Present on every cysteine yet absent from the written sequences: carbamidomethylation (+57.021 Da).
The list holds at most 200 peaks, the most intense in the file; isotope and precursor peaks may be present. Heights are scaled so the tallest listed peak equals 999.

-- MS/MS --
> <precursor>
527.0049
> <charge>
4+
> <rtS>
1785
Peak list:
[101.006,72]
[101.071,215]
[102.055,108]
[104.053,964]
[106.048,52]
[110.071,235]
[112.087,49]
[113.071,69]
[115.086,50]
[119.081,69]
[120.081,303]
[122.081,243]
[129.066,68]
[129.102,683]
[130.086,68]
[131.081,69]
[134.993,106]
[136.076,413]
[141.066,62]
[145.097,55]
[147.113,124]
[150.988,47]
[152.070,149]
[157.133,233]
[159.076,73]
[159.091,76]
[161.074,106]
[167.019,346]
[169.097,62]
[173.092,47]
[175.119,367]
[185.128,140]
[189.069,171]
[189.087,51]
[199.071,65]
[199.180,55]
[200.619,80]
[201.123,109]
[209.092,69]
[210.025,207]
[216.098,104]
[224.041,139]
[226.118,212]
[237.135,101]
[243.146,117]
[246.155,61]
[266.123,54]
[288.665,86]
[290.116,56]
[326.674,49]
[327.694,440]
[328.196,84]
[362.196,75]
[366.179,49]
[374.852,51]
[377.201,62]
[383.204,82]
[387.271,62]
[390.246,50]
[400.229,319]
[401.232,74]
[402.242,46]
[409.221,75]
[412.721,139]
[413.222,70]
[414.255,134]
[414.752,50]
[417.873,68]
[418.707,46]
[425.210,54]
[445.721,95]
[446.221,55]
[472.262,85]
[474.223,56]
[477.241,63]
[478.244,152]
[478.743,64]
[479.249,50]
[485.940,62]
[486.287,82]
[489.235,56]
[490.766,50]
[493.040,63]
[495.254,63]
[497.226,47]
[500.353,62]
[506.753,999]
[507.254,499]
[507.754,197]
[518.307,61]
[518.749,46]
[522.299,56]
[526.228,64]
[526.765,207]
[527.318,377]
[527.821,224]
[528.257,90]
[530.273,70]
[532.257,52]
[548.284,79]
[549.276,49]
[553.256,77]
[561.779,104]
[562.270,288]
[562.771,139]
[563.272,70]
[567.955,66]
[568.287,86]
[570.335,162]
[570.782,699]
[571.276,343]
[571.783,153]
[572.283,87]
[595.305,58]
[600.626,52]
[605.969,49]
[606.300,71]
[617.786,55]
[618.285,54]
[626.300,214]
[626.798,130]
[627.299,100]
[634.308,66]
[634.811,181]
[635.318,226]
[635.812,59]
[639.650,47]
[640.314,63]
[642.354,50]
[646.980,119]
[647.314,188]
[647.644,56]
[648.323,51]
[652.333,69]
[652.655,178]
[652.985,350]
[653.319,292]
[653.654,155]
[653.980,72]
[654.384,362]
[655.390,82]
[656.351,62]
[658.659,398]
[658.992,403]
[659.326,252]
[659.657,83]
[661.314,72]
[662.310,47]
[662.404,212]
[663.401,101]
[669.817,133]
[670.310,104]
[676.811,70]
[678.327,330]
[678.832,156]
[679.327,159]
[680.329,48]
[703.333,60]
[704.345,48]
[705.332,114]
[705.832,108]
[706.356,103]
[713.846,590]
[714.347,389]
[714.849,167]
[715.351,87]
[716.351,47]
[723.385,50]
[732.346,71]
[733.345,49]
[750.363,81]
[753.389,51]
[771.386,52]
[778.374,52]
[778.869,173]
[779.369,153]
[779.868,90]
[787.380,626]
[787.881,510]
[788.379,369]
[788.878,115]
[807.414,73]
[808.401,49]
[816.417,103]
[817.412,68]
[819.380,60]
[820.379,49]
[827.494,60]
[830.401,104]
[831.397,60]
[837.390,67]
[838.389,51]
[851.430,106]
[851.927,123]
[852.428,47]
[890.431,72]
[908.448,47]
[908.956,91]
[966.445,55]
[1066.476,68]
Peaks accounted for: y9 2+ at 506.753 | M immonium at 104.053 | y10 2+ at 570.782 | y14 2+ at 787.380 | y13 2+ at 713.846 | y14 2+ isotope at 787.881 | y9 2+ isotope at 507.254 | Y immonium at 136.076 | y18 3+ isotope at 658.992 | y18 3+ at 658.659 | y13 2+ isotope at 714.347 | y14 2+ 2nd isotope at 788.379 | y1 at 175.119 | y12 2+ at 678.327 | F immonium at 120.081 | y10-NH3 2+ at 562.270 | y18 3+ 2nd isotope at 659.326 | y5-NH3 at 635.318 | Q immonium at 101.071 | y11-NH3 2+ at 626.300 | y9 2+ 2nd isotope at 507.754 | y11 2+ at 634.811 | y14-NH3 2+ at 778.869 | b2 at 189.069 | y13 2+ 2nd isotope at 714.849 | y12 2+ isotope at 678.832 | y14-NH3 2+ isotope at 779.369 | y8 2+ at 478.244 | y7 2+ at 412.721 | y10-NH3 2+ isotope at 562.771 | y3-H2O at 414.255 | y12-NH3 2+ at 669.817 | y11-NH3 2+ isotope at 626.798 | y15 2+ isotope at 851.927 | internal NK at 243.146 | y14 2+ 3rd isotope at 788.878 | y13-NH3 2+ at 705.332 | y13-NH3 2+ isotope at 705.832 | a2 at 161.074 | y15 2+ at 851.430 | internal TN at 216.098 | y10-H2O 2+ at 561.779 | y6-NH3 at 706.356 | y11-NH3 2+ 2nd isotope at 627.299 | y16 2+ isotope at 908.956 | y14-NH3 2+ 2nd isotope at 779.868 | y13 2+ 3rd isotope at 715.351 | y15 3+ isotope at 568.287 | y4-NH3 at 472.262 | y18 3+ 3rd isotope at 659.657 | b7 at 750.363 | y6 2+ at 362.196 | y7-NH3 at 807.414 | internal GT at 159.076 | b6-H2O at 661.314 | b7-H2O at 732.346 | y16 3+ isotope at 606.300 | y10-NH3 2+ 2nd isotope at 563.272 | y7 2+ isotope at 413.222 | internal GT-CO at 131.081 | b8 at 837.390 | y15 3+ at 567.955 | y8 2+ isotope at 478.743 | internal GT-H2O at 141.066 | b8-H2O at 819.380 | b9-H2O 2+ at 474.223 | b3 at 290.116 | internal TA-CO at 145.097 | b5 at 532.257 | y14-H2O 2+ at 778.374 | b8 isotope at 838.389 | y6 at 723.385 | y8 2+ 2nd isotope at 479.249 | R-NH3 immonium at 112.087 | b8-H2O isotope at 820.379 | y16 3+ at 605.969 | b7-H2O isotope at 733.345 | y17 3+ at 639.650 | y16 2+ at 908.448 | y15 2+ 2nd isotope at 852.428 | internal TA at 173.092
Match: MGTNKFASQQGMTAYGTRR [very high, 99%]
Molecular formula: C87H141N29O28S2
Monoisotopic mass: 2103.9942 Da
Protein match: Calponin-1 (CNN1, P51911)

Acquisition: Biological source: Homo sapiens. Sample conditions: run type: fraction series; material: ureter tissue; clinical group: healthy; extract: whole tissue protein extract, OFFGel isoelectric focusing prefractionation, tryptic digest; method: Q Exactive, 120 min reversed-phase gradient, DDA; fraction: OFFGel fraction 9. The experiment used HCD for fragmentation.